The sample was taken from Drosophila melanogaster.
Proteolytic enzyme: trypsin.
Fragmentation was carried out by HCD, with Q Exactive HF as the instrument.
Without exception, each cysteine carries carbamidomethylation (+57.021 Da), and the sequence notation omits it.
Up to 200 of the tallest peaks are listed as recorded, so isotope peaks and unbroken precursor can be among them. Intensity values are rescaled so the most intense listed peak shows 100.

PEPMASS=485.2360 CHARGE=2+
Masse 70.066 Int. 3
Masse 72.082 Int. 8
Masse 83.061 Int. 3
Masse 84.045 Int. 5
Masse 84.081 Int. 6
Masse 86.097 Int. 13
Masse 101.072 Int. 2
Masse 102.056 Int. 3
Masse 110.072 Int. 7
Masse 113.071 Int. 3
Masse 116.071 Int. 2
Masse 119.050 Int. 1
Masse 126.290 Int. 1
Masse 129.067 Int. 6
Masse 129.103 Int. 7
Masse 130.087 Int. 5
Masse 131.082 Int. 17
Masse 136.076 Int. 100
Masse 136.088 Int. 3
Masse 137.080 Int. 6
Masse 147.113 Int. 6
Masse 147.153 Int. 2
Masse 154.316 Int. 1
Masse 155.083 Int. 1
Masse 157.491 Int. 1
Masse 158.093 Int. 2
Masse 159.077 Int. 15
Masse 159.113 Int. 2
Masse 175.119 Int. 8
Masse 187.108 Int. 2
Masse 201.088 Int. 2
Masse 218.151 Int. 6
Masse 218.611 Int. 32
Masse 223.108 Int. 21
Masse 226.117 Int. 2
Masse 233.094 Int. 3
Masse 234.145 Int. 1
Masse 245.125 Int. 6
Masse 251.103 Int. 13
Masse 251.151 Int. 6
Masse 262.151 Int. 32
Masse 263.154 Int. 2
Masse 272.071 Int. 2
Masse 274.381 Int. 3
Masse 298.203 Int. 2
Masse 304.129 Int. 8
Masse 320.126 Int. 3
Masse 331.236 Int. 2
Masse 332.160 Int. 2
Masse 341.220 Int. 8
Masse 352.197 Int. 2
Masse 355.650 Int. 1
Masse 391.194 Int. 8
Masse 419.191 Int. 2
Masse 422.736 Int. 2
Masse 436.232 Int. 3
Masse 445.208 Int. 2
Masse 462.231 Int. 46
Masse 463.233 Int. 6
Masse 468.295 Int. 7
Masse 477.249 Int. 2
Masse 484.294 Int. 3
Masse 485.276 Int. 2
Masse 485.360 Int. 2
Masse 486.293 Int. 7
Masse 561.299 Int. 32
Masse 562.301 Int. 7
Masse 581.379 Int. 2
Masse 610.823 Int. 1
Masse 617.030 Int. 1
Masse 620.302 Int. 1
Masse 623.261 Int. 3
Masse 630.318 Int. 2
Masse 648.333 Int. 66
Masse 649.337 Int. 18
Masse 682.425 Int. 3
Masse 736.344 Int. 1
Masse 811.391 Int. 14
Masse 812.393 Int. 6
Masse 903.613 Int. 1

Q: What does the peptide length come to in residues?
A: Peptide length = 9 residues.

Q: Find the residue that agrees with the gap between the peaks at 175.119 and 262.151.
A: Measured gap 87.032 versus residue mass 87.032: a match to serine (S).

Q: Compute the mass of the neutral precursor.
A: A neutral mass of 968.457 Da follows from (m/z − 1.00728) × 2.

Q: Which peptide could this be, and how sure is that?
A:
* ASYSVAESR (confident)

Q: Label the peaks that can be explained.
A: 72.08: V immonium | 84.05: E-H2O immonium | 102.06: E immonium | 131.08: a2 | 136.08: Y immonium | 137.08: Y immonium isotope | 158.09: y1-NH3 | 159.08: b2 | 159.11: internal SV-CO | 175.12: y1 | 187.11: internal SV | 201.09: internal AE | 223.11: y4-NH3++ | 233.09: internal SY-H2O | 245.13: y2-NH3 | 251.10: internal SY | 262.15: y2 | 263.15: y2 isotope | 304.13: b3-H2O | 391.19: y3 | 445.21: y4-NH3 | 462.23: y4 | 463.23: y4 isotope | 561.30: y5 | 562.30: y5 isotope | 630.32: y6-H2O | 648.33: y6 | 649.34: y6 isotope | 811.39: y7 | 812.39: y7 isotope

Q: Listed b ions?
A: b2.

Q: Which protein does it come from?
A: Protein Obscurin (Obsc, A8DYP0), residues 988 to 996.